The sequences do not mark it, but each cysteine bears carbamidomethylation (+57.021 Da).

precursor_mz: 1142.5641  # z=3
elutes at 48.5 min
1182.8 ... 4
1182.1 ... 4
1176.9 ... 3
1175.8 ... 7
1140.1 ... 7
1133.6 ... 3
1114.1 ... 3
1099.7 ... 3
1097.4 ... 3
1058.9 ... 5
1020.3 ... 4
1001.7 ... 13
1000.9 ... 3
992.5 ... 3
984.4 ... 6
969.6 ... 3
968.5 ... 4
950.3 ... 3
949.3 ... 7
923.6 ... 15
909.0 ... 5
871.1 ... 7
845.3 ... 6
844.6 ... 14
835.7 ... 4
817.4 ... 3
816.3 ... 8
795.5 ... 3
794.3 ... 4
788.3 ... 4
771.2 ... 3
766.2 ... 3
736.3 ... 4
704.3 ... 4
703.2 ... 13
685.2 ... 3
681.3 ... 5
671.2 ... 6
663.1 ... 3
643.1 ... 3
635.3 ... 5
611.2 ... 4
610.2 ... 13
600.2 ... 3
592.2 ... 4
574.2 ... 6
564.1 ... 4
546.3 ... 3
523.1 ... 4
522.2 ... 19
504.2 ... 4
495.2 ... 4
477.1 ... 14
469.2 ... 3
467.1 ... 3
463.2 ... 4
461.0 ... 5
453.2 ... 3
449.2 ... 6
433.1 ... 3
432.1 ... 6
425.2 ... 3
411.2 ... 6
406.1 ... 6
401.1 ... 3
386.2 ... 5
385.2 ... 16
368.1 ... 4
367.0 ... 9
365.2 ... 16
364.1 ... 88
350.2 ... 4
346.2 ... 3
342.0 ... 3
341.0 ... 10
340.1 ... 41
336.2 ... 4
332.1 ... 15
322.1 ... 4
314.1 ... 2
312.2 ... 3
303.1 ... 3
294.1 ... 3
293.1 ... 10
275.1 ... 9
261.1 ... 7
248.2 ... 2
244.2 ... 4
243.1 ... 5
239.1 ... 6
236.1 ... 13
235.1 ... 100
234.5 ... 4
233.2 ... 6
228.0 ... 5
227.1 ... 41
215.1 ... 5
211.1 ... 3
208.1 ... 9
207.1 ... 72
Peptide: AYELPELPYAYDALEPHIDKETMTIHHTK, 0.99
Modifications: none; Elemental formula: C156H233N37O48S; Theoretical neutral mass: 3424.6649 Da; Mass error: +1.6 ppm; Backbone bonds with an ion: 13 of 28; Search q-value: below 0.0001; Protein's organism: Bacillus subtilis; Precursor neutral mass: 3424.670 Da
Peak annotations:
  235.1 b(2)
  364.1 b(3)
  207.1 a(2)
  522.2 y(4)
  385.2 y(3)
  365.2 b(3) isotope
  477.1 b(4)
  844.6 y(14)^2
  703.2 b(6)
  367.0 y(3)-H2O
  816.3 b(7)
  574.2 b(5)
  635.3 y(5)
  386.2 y(3) isotope
  968.5 y(8)
  736.3 y(6)
  504.2 y(4)-H2O
  704.3 b(6) isotope
  523.1 y(4) isotope
  969.6 y(8) isotope
  1097.4 y(9)
  817.4 b(7) isotope

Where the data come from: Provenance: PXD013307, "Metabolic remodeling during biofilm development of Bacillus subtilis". Species: Bacillus subtilis subsp. subtilis NCIB 3610 = ATCC 6051 = DSM 10. Experimental condition: strain: NCIB 3610; material: pellicle biofilm cells; time: 32 h. Digestion enzyme: trypsin. MS2 fragmentation method: HCD. Fragment m/z values are accurate only to about 0.5.